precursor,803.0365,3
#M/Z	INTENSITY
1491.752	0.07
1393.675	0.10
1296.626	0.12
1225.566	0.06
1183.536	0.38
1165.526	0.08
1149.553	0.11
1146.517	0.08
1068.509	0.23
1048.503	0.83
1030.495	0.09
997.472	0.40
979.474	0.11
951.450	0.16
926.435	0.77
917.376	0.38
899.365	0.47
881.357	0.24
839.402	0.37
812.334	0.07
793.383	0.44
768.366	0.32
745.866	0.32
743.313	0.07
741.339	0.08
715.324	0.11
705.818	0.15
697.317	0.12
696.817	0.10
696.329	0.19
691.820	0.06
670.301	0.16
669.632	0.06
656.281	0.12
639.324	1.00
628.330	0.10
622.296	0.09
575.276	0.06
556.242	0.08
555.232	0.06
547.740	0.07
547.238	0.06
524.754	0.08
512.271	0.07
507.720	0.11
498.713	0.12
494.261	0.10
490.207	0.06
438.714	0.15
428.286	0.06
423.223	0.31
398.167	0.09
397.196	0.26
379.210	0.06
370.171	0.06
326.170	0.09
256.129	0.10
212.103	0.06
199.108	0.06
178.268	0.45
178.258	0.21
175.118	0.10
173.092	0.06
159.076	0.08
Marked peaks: {"639.324": "y5", "926.435": "y8", "899.365": "b9-18", "997.472": "y9", "917.376": "b9", "1183.536": "y11", "839.402": "y7", "768.366": "y6", "745.866": "y14^2", "423.223": "int(PPID)", "1068.509": "y10", "670.301": "b13^2", "705.818": "b14^2", "498.713": "b10-18^2", "697.317": "b14-18^2 13C", "656.281": "b6", "1296.626": "y12", "507.720": "b10^2", "175.118": "y1", "696.817": "b14-18^2", "1393.675": "y13", "494.261": "int(PPIDA)", "326.170": "int(PID)", "622.296": "y5-17", "556.242": "b11^2", "741.339": "b15^2", "159.076": "int(AS)", "1165.526": "y11-18", "743.313": "b7", "812.334": "b8-18", "547.740": "b11-18^2 13C", "555.232": "b5", "547.238": "b11-18^2", "173.092": "b2", "379.210": "y3"}
Peptide call: TAAC(pam)HTSSSPPIDAASAEPYGFR
Reliability: likely, 70%
Also possible: none
Precursor neutral mass: 2406.088 Da

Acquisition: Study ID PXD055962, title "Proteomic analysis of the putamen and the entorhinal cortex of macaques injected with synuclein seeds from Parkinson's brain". The protease here was trypsin. Fragment spectra were generated by HCD and measured on Orbitrap Fusion Lumos.